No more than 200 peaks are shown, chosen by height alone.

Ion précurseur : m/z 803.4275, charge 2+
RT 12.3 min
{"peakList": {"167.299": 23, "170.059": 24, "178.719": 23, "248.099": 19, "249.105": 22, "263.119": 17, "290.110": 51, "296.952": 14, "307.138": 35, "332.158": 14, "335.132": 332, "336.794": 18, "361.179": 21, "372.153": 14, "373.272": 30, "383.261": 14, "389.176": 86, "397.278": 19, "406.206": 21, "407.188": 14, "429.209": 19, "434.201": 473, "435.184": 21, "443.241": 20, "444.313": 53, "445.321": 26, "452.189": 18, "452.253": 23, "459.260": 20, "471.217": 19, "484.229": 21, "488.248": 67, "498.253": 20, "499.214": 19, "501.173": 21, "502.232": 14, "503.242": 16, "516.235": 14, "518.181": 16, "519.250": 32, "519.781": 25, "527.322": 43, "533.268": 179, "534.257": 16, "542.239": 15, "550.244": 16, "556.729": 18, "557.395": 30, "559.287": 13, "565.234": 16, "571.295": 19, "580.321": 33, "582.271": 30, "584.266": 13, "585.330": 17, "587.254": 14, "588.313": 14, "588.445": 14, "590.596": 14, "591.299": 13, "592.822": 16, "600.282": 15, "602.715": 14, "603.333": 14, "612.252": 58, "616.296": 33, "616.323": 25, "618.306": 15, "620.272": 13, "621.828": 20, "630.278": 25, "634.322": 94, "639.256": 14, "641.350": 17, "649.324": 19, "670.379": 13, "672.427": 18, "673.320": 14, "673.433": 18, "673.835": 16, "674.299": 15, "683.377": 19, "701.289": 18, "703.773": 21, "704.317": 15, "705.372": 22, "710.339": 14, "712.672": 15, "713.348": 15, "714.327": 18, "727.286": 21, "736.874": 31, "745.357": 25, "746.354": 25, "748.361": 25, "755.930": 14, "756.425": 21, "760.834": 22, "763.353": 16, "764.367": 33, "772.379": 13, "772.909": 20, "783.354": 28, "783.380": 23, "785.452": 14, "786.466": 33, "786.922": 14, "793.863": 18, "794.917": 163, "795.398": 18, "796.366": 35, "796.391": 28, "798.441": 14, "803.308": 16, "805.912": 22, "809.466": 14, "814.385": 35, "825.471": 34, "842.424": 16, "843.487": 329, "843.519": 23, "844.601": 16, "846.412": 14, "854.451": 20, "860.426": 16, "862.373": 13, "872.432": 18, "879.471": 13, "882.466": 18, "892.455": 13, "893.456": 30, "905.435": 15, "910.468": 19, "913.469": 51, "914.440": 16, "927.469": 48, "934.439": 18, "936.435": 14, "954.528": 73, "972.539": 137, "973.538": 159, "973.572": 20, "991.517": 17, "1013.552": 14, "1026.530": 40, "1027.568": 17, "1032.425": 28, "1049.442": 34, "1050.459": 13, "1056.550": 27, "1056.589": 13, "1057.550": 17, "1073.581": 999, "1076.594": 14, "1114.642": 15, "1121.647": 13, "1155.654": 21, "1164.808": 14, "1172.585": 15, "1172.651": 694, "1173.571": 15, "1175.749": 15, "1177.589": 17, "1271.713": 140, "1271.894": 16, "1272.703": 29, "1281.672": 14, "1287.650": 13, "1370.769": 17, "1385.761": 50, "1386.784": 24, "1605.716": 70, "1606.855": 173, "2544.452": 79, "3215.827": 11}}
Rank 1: (+57.02)-YNVVTEGNDIALLK
Confidence: probable, 90%
Also possible: none
Modifications: carbamidomethylation on the N-terminus; Elemental formula: C71H116N18O24; Calculated mass: 1604.8410 Da; Error: -0.3 ppm; Intensity explained: 57%; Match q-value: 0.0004; Source protein: Acrosin (Acr, P23578); Residues: 135-148; Precursor neutral mass: 1604.840 Da; Residues whose order the peaks leave open: L12-K14
What each peak is:
373.27: y3
444.31: y4
557.40: y5
672.43: y6
786.47: y7
843.49: y8
972.54: y9
1073.58: y10
1172.65: y11
1271.71: y12
1385.76: y13
335.13: b2
434.20: b3
533.27: b4
634.32: b5
763.35: b6
934.44: b8
1049.44: b9
825.47: y8-H2O
954.53: y9-H2O
1056.55: y10-NH3
516.24: b4-NH3
616.30: b5-H2O
745.36: b6-H2O
1032.43: b9-NH3
307.14: a2
406.21: a3
794.92: p-NH3^2
445.32: y4 isotope
973.54: y9 isotope
1057.55: y10-NH3 isotope

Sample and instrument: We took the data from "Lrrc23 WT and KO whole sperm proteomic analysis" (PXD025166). The sample derives from Mus musculus. The sample: material: sperm; genotype: Lrrc23 knockout; extract: urea lysate, trypsin digest. Proteins were digested with trypsin. Instrument of acquisition: timsTOF Pro.